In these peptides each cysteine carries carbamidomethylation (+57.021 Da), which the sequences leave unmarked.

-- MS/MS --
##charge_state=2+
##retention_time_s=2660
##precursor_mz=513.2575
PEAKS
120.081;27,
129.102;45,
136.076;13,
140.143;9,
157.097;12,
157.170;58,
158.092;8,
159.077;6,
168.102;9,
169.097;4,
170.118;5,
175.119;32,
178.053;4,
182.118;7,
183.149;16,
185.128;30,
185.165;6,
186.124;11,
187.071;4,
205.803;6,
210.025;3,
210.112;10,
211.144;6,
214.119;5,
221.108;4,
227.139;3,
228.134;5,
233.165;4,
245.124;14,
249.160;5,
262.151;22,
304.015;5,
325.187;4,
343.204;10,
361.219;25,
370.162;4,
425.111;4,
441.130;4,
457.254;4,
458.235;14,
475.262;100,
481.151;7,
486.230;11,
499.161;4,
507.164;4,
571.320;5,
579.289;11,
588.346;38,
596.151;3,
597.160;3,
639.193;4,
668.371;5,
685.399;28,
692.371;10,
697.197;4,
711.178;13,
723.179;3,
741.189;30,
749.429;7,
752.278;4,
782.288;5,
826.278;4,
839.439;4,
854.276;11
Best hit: DAFLEQFR
How sure: fairly confident
Also possible: -
Modified residues: none | Precursor error: +2.6 ppm | Intensity explained: 13% | Bond coverage: 4 of 7 | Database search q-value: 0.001 | Protein: Tubulin gamma-2 chain (TUBG2, Q9NRH3) | Residues: 402-409 | Taxon: Homo sapiens | Measured neutral mass: 1024.500 Da
Fragment annotation:
| m/z | ion |
|---|---|
| 120.081 | imm(F) |
| 158.092 | y1-NH3+ |
| 159.077 | a2+ |
| 175.119 | y1+ |
| 187.071 | b2+ |
| 579.289 | y4+ |
| 692.371 | y5+ |
| 839.439 | y6+ |

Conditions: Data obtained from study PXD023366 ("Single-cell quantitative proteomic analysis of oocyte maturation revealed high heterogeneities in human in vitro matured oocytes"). The biological source of the sample is Homo sapiens. Sample details: material: oocyte (single cell); time: metaphase II; treatment: in vitro maturation. The protein sample was treated with trypsin for digestion. The instrument in this experiment was Q Exactive HF; ions were fragmented by HCD.